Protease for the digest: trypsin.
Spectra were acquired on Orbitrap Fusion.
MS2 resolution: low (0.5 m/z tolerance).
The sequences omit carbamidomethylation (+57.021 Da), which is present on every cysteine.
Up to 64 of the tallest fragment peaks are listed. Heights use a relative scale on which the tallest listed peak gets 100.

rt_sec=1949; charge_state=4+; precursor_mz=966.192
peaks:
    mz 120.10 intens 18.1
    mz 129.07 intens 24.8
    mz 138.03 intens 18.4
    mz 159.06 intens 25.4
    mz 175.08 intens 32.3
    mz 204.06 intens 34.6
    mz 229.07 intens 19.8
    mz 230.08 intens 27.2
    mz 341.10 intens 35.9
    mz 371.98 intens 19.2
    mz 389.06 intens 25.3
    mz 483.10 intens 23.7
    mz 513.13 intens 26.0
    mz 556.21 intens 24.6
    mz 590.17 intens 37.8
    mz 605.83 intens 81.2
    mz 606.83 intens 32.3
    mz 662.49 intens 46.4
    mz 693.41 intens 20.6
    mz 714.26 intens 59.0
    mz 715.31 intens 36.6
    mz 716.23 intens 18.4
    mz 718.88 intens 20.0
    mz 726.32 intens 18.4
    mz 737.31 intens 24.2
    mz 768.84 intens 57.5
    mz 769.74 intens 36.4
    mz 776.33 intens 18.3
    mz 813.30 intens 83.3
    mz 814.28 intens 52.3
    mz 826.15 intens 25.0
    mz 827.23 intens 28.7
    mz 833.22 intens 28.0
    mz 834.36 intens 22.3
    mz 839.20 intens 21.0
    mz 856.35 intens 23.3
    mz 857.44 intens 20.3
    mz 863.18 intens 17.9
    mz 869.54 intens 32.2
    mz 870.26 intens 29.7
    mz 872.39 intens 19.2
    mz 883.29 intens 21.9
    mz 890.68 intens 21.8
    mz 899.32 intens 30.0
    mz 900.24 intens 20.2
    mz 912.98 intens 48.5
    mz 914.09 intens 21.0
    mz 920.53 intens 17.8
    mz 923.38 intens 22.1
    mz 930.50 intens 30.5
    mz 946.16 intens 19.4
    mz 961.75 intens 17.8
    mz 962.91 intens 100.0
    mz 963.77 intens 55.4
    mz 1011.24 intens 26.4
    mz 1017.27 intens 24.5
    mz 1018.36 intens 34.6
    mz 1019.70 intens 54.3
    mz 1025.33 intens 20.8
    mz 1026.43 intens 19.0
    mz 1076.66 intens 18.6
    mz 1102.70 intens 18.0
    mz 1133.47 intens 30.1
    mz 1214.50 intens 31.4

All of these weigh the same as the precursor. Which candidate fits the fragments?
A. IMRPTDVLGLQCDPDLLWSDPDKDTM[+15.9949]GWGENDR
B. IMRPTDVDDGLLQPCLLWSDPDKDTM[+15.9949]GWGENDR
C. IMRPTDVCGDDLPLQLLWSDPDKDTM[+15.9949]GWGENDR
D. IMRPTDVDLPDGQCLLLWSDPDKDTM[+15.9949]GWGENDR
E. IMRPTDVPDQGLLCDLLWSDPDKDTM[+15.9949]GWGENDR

Best fit: E

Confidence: 0.99
Annotated peaks: 175.08 y1+, 590.17 y5+, 776.33 y6+, 833.22 y7+, 768.84 y13++, 962.91 y16++, 1019.70 y17++, 1133.47 y19++, 1017.27 y26+++, 714.26 b6+, 813.30 b7+, 1025.33 b9+, 513.13 b9++, 605.83 b11++, 662.49 b12++, 718.88 b13++, 856.35 b15++, 912.98 b16++, 159.06 Imm-W, 814.28 b7+ isotope